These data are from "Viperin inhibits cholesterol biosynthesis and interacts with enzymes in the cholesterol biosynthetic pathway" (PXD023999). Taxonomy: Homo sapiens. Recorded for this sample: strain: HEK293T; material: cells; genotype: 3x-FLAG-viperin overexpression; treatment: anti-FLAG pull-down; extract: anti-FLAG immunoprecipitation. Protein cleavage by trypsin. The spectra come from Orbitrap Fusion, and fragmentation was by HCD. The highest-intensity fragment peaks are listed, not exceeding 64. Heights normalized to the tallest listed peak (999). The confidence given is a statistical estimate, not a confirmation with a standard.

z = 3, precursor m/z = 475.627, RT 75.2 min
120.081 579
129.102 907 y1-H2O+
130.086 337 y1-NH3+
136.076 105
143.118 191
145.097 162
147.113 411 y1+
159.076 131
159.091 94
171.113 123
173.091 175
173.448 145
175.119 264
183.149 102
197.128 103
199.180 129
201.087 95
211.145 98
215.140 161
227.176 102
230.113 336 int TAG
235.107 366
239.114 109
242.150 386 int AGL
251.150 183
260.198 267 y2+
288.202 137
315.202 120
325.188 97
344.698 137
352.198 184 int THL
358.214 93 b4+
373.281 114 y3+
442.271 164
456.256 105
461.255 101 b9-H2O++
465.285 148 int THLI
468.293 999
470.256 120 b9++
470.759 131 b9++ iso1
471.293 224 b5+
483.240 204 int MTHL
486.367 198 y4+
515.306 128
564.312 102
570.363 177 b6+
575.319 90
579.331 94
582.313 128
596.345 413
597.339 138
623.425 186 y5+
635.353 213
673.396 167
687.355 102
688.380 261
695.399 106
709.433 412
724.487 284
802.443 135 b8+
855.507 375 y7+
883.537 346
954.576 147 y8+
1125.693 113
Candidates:
* KTAGLVMTHLILK (confidence 0.99)
PTMs: none | Backbone bonds with an ion: 8 of 12 | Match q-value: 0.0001 | Residues the ladder does not order: K1-G4, M7-T8